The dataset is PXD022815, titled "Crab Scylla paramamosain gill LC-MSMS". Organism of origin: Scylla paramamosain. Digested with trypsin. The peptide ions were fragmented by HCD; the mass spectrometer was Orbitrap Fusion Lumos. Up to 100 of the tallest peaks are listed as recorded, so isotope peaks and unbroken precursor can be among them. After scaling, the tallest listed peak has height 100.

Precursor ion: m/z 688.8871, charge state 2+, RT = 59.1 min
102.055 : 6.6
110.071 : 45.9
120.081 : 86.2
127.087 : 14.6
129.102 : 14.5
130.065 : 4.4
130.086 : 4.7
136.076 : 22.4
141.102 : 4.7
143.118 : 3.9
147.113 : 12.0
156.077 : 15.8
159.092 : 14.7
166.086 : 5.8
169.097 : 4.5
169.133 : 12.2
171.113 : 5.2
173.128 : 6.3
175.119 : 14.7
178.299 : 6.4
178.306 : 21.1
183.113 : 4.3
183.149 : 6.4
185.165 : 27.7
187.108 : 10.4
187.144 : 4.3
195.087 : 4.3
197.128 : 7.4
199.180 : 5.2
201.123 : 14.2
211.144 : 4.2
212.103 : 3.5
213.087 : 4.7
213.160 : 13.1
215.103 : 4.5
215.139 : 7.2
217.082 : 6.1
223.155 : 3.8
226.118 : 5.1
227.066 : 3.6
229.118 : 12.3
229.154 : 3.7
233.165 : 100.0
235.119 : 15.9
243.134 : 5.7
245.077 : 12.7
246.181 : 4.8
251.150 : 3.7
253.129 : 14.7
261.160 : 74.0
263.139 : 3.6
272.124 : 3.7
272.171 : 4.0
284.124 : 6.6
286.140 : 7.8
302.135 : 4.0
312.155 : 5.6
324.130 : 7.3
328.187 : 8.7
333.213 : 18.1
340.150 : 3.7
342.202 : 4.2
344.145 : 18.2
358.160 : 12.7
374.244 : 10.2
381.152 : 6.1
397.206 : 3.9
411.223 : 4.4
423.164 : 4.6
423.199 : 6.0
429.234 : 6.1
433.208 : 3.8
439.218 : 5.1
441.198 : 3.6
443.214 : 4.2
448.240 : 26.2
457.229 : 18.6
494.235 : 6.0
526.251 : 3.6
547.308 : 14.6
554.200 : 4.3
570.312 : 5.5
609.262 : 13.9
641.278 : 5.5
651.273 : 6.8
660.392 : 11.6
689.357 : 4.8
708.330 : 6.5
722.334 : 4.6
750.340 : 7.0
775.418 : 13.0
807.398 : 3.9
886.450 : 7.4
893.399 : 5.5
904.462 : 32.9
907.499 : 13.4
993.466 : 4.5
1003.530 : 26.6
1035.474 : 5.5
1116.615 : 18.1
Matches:
* LFLVEDLVDSVK, probability 99%
Precursor error: -0.2 ppm | Matched intensity: 59% | Observed mass: 1375.760 Da
Fragment matches: 102.055 [imm E]; 120.081 [imm F]; 129.102 [y1-18]; 130.086 [y1-17]; 147.113 [y1]; 169.097 [int SV-18]; 185.165 [int LV-28]; 187.108 [int SV]; 201.123 [int VE-28]; 213.160 [int LV]; 215.103 [int VD]; 217.082 [int ED-28]; 227.066 [int ED-18]; 229.118 [int VE]; 229.154 [y2-17]; 233.165 [a2]; 245.077 [int ED]; 246.181 [y2]; 261.160 [b2]; 284.124 [int VDS-18]; 302.135 [int VDS]; 328.187 [int DLV]; 333.213 [y3]; 340.150 [int EDL-18]; 342.202 [int LVE]; 344.145 [int VED]; 358.160 [int EDL]; 374.244 [b3]; 443.214 [int DLVD]; 448.240 [y4]; 457.229 [int LVED]; 547.308 [y5]; 660.392 [y6]; 775.418 [y7]; 886.450 [y8-18]; 904.462 [y8]; 1003.530 [y9]; 1116.615 [y10]